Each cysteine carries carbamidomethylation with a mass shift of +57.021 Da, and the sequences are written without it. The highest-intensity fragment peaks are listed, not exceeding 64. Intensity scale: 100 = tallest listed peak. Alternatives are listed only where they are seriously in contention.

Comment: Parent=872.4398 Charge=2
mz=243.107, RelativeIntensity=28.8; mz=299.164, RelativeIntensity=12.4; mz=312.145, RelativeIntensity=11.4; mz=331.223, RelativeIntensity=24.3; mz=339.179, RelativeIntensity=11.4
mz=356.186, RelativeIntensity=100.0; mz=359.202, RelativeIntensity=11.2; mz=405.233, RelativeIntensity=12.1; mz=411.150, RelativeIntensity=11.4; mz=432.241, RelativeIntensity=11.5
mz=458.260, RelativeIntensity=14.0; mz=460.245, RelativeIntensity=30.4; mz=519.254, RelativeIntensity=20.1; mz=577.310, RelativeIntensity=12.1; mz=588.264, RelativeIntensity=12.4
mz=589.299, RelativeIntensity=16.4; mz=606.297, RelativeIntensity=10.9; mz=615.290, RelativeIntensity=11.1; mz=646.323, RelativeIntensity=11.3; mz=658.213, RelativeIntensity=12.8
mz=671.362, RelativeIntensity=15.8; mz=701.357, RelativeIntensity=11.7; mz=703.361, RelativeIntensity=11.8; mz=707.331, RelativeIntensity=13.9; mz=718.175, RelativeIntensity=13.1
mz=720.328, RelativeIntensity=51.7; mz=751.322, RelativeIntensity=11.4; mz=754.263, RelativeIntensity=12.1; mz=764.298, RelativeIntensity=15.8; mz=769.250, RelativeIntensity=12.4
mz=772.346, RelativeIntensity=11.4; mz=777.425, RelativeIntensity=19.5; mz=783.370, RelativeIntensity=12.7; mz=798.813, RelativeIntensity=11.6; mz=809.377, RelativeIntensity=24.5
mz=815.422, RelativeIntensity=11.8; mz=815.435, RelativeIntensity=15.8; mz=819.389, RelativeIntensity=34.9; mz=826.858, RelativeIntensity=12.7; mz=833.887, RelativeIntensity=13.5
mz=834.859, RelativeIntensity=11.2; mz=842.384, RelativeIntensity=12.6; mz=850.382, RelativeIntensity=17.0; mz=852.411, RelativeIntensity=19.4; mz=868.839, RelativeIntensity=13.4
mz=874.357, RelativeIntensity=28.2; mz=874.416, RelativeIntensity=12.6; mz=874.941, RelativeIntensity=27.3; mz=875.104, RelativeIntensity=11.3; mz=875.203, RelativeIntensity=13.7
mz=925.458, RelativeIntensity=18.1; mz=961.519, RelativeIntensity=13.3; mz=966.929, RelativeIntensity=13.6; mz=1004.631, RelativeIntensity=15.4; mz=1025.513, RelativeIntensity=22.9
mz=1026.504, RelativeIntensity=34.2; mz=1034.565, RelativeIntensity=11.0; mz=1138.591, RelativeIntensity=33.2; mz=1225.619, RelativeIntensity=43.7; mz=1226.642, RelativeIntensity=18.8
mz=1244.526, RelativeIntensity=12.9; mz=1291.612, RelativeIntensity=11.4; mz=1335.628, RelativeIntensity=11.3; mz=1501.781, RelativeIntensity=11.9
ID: NQLYSITM(+15.99)SLTEISK, probability 99%
Mods: oxidation on M8
Formula: C75H126N18O27S
Matched intensity: 30%
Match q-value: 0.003
Neutral mass: 1742.865 Da
Residues the ladder does not order: T7-M8, S9-L10, T11-K15
Interpreted peaks: y(5) = 577.310, y(7) = 777.425, y(9) = 1025.513, y(10) = 1138.591, y(11) = 1225.619, y(13) = 1501.781, y(14)++ = 815.422, b(2) = 243.107, b(3) = 356.186, b(4) = 519.254, b(5) = 606.297, y(4)-H2O = 458.260, b(5)-H2O = 588.264, b(6)-H2O = 701.357

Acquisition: Conditions of this sample: organism: Macaca fascicularis; material: sperm. The protein sample was treated with trypsin for digestion. Tandem mass spectra were obtained on timsTOF Pro.